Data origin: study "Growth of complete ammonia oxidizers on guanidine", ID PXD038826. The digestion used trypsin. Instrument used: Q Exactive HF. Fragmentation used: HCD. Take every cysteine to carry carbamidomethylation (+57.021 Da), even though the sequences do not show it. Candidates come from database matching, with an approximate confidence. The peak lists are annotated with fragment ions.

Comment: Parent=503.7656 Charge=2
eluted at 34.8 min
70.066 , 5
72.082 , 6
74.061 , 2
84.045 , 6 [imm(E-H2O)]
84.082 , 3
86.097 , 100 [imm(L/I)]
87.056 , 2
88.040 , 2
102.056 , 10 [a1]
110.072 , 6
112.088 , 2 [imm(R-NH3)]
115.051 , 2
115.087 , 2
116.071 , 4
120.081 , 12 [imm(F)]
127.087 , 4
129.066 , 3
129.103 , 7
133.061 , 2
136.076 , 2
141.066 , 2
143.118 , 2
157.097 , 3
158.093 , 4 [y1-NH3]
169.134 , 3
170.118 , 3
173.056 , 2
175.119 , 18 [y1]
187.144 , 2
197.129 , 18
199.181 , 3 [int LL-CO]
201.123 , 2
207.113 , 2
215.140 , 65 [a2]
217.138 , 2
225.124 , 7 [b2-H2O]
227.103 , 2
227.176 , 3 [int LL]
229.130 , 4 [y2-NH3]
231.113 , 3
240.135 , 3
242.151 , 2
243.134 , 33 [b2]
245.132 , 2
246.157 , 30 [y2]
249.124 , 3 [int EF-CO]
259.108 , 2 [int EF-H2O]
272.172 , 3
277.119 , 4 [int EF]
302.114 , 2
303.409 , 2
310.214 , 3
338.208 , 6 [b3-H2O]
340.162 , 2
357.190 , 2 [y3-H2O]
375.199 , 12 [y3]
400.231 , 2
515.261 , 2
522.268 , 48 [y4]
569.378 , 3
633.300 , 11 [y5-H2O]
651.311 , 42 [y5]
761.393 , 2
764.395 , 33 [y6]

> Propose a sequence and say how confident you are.
1) ELLEFEAR (near certain)

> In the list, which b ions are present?
b2.

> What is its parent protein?
LysM domain-containing protein (NITINOP_2059, A0A0S4KRR2), residues 80 to 87.

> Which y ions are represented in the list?
y1, y2, y3, y4, y5 and y6.